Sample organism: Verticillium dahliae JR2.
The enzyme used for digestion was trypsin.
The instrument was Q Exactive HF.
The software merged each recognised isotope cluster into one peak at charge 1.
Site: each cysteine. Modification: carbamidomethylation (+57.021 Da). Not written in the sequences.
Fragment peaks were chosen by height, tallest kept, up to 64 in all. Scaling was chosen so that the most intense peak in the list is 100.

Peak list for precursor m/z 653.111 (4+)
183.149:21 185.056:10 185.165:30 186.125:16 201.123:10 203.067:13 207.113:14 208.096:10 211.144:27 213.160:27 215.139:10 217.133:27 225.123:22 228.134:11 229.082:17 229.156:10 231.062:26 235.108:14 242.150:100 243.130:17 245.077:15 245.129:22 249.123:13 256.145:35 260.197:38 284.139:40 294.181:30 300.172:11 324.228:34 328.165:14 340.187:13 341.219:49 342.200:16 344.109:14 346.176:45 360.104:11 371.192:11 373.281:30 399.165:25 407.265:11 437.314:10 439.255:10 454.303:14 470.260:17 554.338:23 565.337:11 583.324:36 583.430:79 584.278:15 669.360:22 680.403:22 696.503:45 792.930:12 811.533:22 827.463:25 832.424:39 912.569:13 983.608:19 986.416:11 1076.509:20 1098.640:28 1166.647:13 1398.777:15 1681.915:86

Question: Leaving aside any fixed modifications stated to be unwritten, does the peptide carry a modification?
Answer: No, nothing to report.

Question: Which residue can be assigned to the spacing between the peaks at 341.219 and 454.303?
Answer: Spacing 113.084 -> leucine or isoleucine (L/I), residue mass 113.084.

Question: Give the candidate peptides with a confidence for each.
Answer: LQVLEPFTPWDGKDATDLPILIK (confidence 99%)

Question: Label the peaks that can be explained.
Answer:
225.123: b2-NH3
242.150: b2
260.197: y2
324.228: internal LPI
328.165: internal PFT-H2O
340.187: internal LEP
341.219: b3
342.200: internal VLE
346.176: internal PFT
373.281: y3
399.165: internal PWD
437.314: internal LPIL
439.255: internal VLEP
454.303: b4
470.260: internal QVLE
565.337: b5-H2O
584.278: internal PWDGK
680.403: b6
696.503: y6
792.930: y14^2
811.533: y7
827.463: b7
912.569: y8
983.608: y9
1098.640: y10
1398.777: y13
1681.915: y15

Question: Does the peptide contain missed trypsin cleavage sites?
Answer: 1: after K13.

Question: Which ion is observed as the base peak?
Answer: The peak at m/z 242.150 is the ion b2, which here means the first 2 residues (LQ), charge 1+.